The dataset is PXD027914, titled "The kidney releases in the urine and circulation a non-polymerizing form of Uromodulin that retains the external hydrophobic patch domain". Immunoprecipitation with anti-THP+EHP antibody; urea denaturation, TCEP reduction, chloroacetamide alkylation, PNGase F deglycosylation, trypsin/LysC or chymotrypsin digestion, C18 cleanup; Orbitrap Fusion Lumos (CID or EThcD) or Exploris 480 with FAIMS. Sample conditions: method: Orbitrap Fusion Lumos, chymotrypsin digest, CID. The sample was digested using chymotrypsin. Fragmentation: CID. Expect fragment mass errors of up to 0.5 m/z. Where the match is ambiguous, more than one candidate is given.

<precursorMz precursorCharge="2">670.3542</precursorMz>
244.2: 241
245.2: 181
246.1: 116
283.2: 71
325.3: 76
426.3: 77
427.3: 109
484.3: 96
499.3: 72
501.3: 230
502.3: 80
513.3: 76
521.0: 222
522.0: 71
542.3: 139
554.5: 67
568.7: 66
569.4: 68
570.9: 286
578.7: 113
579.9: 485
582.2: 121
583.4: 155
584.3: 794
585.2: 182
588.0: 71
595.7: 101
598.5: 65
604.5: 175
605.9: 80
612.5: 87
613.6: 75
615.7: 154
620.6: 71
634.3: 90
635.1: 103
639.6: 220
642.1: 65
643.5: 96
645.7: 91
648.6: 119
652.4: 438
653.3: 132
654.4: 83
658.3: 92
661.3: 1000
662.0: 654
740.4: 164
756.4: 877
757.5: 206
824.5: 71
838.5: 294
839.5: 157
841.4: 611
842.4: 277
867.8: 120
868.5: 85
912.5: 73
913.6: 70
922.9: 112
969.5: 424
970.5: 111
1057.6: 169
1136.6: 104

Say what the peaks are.
- y2, 283.2
- y5, 584.3
- y6, 740.4
- y7, 841.4
- y8, 969.5
- b5, 499.3
- b7, 756.4
- b8(2+), 427.3
- b10, 1057.6
- b11(2+), 579.9
- y7-17, 824.5
- b6-18, 582.2
- p-18(2+), 661.3
- y5 13C, 585.2
- b7 13C, 757.5
- y7 13C, 842.4
- y8 13C, 970.5

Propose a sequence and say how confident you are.
#1 VGTIQTRPGFTY [99%]

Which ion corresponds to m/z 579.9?
The ion at m/z 579.9 is b11(2+), corresponding to the first 11 residues (VGTIQTRPGFT), charge 2+.

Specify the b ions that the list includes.
b5, b7, b8, b10 and b11.

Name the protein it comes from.
Protocadherin Fat 4 (FAT4, Q6V0I7), residues 61 to 72.